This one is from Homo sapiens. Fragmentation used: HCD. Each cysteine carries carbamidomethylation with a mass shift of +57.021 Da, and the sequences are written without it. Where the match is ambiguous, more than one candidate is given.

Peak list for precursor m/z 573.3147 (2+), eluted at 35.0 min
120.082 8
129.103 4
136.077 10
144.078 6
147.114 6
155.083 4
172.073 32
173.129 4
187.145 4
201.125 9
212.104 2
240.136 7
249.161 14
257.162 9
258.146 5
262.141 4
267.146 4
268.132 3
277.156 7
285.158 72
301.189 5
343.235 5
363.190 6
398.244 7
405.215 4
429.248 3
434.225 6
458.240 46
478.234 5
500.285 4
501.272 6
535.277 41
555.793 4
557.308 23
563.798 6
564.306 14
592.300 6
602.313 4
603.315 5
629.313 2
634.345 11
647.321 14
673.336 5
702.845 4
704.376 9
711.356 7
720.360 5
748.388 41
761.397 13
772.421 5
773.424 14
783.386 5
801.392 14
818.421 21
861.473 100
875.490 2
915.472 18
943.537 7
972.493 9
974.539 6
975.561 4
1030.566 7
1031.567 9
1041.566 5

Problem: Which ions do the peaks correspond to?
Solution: 147.11 [y1 +K]; 262.14 [y2 +D]; 363.19 [y3 +T]; 434.23 [y4 +A]; 535.28 [y5 +T]; 634.35 [y6 +V]; 748.39 [y7 +N]; 861.47 [y8 +L]; 172.07 [b2 +NG]; 285.16 [b3 +I]; 398.24 [b4 +L]; 129.10 [y1-H2O]; 267.15 [b3-H2O]; 268.13 [b3-NH3]; 144.08 [a2]; 257.16 [a3]; 564.31 [precursor-H2O(2+)]; 173.13 [internal VT-CO]; 201.13 [internal VT]

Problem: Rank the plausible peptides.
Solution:
  NGILNVTATDK - 0.99

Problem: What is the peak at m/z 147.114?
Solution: The peak at m/z 147.114 is y1: the last residue (K), charge 1+.

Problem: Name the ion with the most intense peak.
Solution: m/z 861.473: y8, the last 8 residues (LNVTATDK), charge 1+.